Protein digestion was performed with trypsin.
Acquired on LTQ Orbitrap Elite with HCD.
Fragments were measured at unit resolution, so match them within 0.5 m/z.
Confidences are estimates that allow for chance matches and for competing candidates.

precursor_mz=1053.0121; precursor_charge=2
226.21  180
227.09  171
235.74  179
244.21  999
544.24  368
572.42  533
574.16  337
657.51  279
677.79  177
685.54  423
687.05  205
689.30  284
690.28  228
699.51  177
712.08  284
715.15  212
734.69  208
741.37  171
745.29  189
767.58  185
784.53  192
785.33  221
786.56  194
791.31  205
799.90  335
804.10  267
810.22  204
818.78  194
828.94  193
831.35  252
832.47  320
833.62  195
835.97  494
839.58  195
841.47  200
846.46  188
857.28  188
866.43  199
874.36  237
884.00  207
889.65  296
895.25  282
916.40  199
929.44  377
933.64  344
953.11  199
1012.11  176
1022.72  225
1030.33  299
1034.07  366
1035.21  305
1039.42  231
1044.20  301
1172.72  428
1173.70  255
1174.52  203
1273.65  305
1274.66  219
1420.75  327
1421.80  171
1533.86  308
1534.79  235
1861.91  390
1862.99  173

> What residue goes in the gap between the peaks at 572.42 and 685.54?
The distance between the peaks is 113.12, which fits the residue mass of leucine or isoleucine (L/I), 113.08.

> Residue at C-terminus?
That is lysine (K).

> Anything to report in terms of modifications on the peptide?
None.

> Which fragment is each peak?
- y2, 244.21
- y5, 574.16
- y6, 689.30
- y11, 1172.72
- y12, 1273.65
- y13, 1420.75
- y14, 1533.86
- y14(2+), 767.58
- y15(2+), 835.97
- y17(2+), 953.11
- b5, 572.42
- b6, 685.54
- b7, 832.47
- b8, 933.64
- b15(2+), 810.22
- b17, 1861.91
- y2-18, 226.21
- a6, 657.51
- p-18(2+), 1044.20
- b7 isotope, 833.62
- y11 isotope, 1173.70
- y12 isotope, 1274.66
- y13 isotope, 1421.80
- y14 isotope, 1534.79
- b17 isotope, 1862.99

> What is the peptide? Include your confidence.
LSYAHLFTPASIDDSQDPK
Posterior probability: 99%

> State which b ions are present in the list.
b5, b6, b7, b8, b15 and b17.

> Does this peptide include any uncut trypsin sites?
None were missed.